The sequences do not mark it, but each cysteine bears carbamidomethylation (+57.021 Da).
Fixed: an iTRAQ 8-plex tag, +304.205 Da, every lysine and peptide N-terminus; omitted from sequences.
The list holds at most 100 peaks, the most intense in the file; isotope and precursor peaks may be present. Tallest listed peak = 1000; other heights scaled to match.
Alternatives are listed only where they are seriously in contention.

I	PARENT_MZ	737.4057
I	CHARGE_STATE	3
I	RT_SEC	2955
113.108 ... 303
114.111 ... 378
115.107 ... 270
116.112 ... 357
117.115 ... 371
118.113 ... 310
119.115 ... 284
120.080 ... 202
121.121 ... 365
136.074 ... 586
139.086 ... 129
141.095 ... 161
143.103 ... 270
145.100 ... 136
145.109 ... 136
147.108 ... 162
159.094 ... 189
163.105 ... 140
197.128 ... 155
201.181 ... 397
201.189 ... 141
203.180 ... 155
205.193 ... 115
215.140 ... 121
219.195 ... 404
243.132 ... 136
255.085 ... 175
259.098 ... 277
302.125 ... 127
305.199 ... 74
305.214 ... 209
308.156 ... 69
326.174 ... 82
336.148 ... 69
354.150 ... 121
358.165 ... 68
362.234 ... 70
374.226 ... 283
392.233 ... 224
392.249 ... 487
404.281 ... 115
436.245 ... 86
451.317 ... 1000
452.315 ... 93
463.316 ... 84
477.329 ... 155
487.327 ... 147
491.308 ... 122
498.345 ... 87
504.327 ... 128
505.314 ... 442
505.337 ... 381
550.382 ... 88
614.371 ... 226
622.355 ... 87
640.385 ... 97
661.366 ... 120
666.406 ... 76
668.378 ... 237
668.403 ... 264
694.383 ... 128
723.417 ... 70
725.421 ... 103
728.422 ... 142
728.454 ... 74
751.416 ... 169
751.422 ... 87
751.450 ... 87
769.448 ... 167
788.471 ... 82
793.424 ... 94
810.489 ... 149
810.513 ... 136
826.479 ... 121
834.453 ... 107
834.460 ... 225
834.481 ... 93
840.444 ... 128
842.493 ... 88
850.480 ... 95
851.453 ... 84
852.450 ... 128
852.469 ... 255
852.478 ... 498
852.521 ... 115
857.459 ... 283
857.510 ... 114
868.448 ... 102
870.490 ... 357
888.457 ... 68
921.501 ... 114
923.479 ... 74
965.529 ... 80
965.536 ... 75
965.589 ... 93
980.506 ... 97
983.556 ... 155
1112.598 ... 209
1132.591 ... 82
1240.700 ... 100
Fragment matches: 451.317 y1 | 614.371 y2 | 728.422 y3 | 857.459 y4 | 392.249 b1 | 505.337 b2 | 668.403 b3 | 769.448 b4 | 870.490 b5 | 983.556 b6 | 1112.598 b7 | 840.444 y4-NH3 | 487.327 b2-H2O | 751.422 b4-H2O | 852.478 b5-H2O | 477.329 a2 | 640.385 a3 | 842.493 a5 | 136.074 Y immonium | 305.214 tag ion | 113.108 tag reporter | 114.111 tag reporter | 115.107 tag reporter | 116.112 tag reporter | 117.115 tag reporter | 118.113 tag reporter | 119.115 tag reporter | 121.121 tag reporter
Peptide call: SIYTTLEQLENYK
Conf.: very strong
PTMs: only the fixed ones | Formula: C86[13C]14H160N22[15N]2O31 | Explained intensity: 46% | Backbone bonds with an ion: 11 of 12 | Precursor neutral mass: 2209.195 Da | Order taken from the database: Q8-L9

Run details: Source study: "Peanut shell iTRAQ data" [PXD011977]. The origin of the sample is Arachis hypogaea. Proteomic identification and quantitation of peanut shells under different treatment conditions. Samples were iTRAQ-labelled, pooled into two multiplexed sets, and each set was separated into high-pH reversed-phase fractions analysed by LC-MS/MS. Recorded for this sample: run type: fraction series; material: shell; extract: high-pH reversed-phase peptide fraction; itraq channels: mixed treatment conditions. Digested with trypsin. The instrument was TripleTOF 5600.